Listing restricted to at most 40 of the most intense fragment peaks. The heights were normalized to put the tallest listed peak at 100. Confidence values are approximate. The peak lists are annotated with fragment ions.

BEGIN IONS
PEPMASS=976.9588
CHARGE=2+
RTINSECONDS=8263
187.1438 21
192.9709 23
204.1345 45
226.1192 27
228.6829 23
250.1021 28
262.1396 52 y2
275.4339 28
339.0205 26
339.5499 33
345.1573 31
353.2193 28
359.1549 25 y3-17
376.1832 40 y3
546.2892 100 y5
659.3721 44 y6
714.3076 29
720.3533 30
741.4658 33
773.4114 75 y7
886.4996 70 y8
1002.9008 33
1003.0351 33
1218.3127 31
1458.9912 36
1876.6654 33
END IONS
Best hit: ASMPGM(+15.99)M(+15.99)DTILNLGLNDK - moderate, 75% / ASM(+15.99)PGMM(+15.99)DTILNLGLNDK - very low, 10% / ASM(+15.99)PGM(+15.99)MDTILNLGLNDK - very low, 5%
Protein: Pyruvate, phosphate dikinase (ppd, Q8KBV0)
Residues: 114-131
Taxon: Chlorobaculum tepidum
Neutral mass: 1951.903 Da

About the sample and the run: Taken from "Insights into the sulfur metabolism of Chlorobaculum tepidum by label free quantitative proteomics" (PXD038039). The sample material stems from Chlorobaculum tepidum TLS. Digestion of the proteins employed trypsin. The peptide ions were fragmented by HCD.